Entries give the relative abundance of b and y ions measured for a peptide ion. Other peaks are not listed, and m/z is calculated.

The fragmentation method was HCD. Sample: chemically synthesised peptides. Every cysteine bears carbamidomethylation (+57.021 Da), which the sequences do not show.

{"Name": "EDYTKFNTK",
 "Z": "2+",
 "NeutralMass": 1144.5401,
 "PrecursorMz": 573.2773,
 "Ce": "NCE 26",
 "data": {"147.113": [21, "y1"], "245.077": [34, "b2"], "248.160": [16, "y2"], "362.203": [16, "y3"], "369.711": [10, "y6++"], "408.140": [12, "b3"], "451.243": [100, "y7++"], "508.756": [48, "y8++"], "509.188": [8, "b4"], "509.272": [67, "y4"], "637.367": [45, "y5"], "738.414": [69, "y6"], "784.351": [5, "b6"], "898.394": [9, "b7"], "901.478": [40, "y7"], "999.442": [9, "b8"], "1016.505": [7, "y8"]}}

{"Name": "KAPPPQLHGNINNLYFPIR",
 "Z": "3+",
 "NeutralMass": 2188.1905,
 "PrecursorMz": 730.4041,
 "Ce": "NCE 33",
 "data": {"175.119": [15, "y1"], "200.139": [14, "b2"], "266.666": [1, "y4++"], "288.203": [1, "y2"], "297.192": [1, "b3"], "385.256": [34, "y3"], "463.764": [13, "b9++"], "520.785": [7, "b10++"], "532.324": [47, "y4"], "577.327": [3, "b11++"], "619.356": [3, "b6"], "632.346": [2, "y10++"], "634.349": [9, "b12++"], "691.370": [3, "b13++"], "695.388": [78, "y5"], "729.386": [11, "y12++"], "732.440": [4, "b7"], "747.912": [1, "b14++"], "785.928": [3, "y13++"], "808.472": [24, "y6"], "849.957": [2, "y14++"], "869.499": [1, "b8"], "898.484": [38, "y15++"], "922.515": [25, "y7"], "926.521": [4, "b9"], "947.010": [100, "y16++"], "995.536": [64, "y17++"], "1031.055": [9, "y18++"], "1036.557": [33, "y8"], "1149.641": [8, "y9"], "1263.684": [6, "y10"], "1320.706": [20, "y11"], "1457.765": [10, "y12"], "1570.849": [1, "y13"], "1795.960": [2, "y15"], "1893.013": [1, "y16"]}}

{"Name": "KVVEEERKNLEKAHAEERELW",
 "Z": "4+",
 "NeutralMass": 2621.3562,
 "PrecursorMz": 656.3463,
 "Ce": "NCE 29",
 "data": {"205.097": [36, "y1"], "228.171": [5, "b2"], "535.257": [16, "y8++"], "564.313": [9, "b14+++"], "570.775": [6, "y9++"], "587.992": [7, "b15+++"], "634.823": [2, "y10++"], "677.870": [4, "b11++"], "680.020": [13, "y16+++"], "723.035": [9, "y17+++"], "732.367": [10, "y5"], "766.049": [22, "y18+++"], "799.072": [100, "y19+++"], "806.763": [4, "b20+++"], "832.094": [65, "y20+++"], "861.410": [7, "y6"], "932.447": [18, "y7"], "1069.506": [7, "y8"], "1140.543": [3, "y9"]}}

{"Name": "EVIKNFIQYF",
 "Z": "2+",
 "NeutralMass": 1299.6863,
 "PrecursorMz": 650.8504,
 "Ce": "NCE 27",
 "data": {"166.086": [42, "y1"], "229.118": [19, "b2"], "329.150": [100, "y2"], "342.202": [4, "b3"], "366.208": [1, "b6++"], "422.750": [3, "b7++"], "457.208": [10, "y3"], "470.297": [2, "b4"], "486.779": [8, "b8++"], "536.795": [1, "y8++"], "568.311": [4, "b9++"], "570.292": [1, "y4"], "584.340": [4, "b5"], "586.329": [1, "y9++"], "731.409": [13, "b6"], "844.493": [19, "b7"], "959.499": [6, "y7"], "972.551": [33, "b8"], "1072.583": [8, "y8"], "1135.615": [3, "b9"]}}

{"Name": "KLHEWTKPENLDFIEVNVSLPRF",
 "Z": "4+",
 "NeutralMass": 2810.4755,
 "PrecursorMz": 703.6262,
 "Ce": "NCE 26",
 "data": {"166.086": [36, "y1"], "242.186": [3, "b2"], "379.245": [3, "b3"], "419.240": [26, "y3"], "497.925": [2, "b12+++"], "508.288": [4, "b4"], "532.324": [19, "y4"], "546.947": [5, "b13+++"], "619.356": [100, "y5"], "627.656": [7, "b15+++"], "688.870": [4, "b11++"], "694.367": [16, "b5"], "718.425": [22, "y6"], "731.716": [5, "b18+++"], "746.383": [16, "b12++"], "819.917": [42, "b13++"], "832.468": [26, "y7"], "857.439": [4, "y21+++"], "876.459": [27, "b14++"], "940.981": [63, "b15++"], "990.515": [24, "b16++"], "1047.536": [18, "b17++"]}}

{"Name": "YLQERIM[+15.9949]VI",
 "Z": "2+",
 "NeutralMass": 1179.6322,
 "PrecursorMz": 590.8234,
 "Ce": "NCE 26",
 "data": {"132.102": [7, "y1"], "231.170": [21, "y2"], "277.155": [35, "b2"], "378.206": [7, "y3"], "405.213": [6, "b3"], "452.750": [12, "y7++"], "475.742": [40, "b7++"], "509.292": [7, "y8++"], "525.276": [26, "b8++"], "647.391": [9, "y5"], "690.357": [7, "b5"], "776.433": [33, "y6"], "803.441": [12, "b6"], "904.492": [100, "y7"], "950.476": [31, "b7"], "1017.576": [10, "y8"], "1049.545": [12, "b8"]}}

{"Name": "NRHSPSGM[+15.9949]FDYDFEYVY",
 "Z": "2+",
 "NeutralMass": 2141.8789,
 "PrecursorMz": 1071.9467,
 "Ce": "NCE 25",
 "data": {"271.151": [2, "b2"], "281.150": [2, "y2"], "408.210": [2, "b3"], "444.213": [2, "y3"], "495.242": [7, "b4"], "679.327": [2, "b6"], "712.288": [8, "b12++"], "785.823": [9, "b13++"], "850.344": [51, "b14++"], "931.876": [100, "b15++"], "981.410": [91, "b16++"], "1145.479": [6, "b10"], "1423.570": [6, "b12"]}}

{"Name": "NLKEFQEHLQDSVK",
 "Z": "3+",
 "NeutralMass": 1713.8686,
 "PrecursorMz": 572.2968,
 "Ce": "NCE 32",
 "data": {"147.113": [35, "y1"], "228.134": [13, "b2"], "246.181": [5, "y2"], "333.213": [22, "y3"], "356.229": [1, "b3"], "413.725": [13, "y7++"], "448.240": [8, "y4"], "478.246": [3, "y8++"], "485.272": [6, "b4"], "513.754": [12, "b8++"], "570.296": [4, "b9++"], "576.299": [16, "y5"], "615.809": [26, "y10++"], "632.340": [4, "b5"], "634.325": [5, "b10++"], "680.331": [48, "y11++"], "689.383": [27, "y6"], "691.839": [20, "b11++"], "735.355": [16, "b12++"], "744.378": [100, "y12++"], "760.399": [3, "b6"], "784.889": [1, "b13++"], "800.920": [11, "y13++"], "826.442": [19, "y7"], "889.441": [4, "b7"], "955.484": [11, "y8"], "1026.500": [3, "b8"], "1083.543": [3, "y9"], "1230.611": [6, "y10"], "1359.654": [4, "y11"]}}